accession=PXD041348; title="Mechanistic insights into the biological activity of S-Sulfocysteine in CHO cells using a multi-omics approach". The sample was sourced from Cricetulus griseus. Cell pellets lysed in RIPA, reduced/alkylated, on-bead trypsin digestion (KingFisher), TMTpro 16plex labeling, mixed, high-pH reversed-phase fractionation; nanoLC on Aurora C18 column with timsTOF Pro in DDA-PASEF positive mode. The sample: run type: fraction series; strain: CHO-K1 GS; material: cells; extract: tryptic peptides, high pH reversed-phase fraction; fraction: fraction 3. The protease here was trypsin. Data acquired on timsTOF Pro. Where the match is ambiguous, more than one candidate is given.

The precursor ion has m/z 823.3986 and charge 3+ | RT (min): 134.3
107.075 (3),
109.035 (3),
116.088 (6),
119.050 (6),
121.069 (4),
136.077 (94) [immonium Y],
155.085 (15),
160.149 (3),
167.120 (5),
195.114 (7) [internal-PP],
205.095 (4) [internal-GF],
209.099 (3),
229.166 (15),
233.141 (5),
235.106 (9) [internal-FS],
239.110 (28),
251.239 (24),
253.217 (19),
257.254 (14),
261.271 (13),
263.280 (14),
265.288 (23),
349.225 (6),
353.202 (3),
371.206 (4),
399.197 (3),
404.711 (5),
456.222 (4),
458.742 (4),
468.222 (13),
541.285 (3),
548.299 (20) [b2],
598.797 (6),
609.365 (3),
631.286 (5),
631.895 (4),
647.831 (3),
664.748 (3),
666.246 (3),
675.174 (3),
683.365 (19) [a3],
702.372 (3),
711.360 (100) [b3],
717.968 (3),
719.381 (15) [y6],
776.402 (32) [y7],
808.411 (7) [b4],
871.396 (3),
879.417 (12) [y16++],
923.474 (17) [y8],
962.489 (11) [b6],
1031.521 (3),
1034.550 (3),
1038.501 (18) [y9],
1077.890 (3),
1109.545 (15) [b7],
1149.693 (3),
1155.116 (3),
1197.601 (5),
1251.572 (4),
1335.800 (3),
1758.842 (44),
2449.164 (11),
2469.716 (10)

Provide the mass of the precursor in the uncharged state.
That works out to 2467.174 Da: (m/z − 1.00728) × 3.

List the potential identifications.
(tmtpro)-ENYPPGFSYADFGPQFTAR [99%]

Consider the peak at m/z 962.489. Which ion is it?
m/z 962.489 is labelled b6, which refers to the first 6 residues (ENYPPG), charge 1+.

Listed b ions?
b2, b3, b4, b6 and b7.

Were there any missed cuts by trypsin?
No missed cleavages.

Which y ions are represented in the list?
y6, y7, y8, y9 and y16.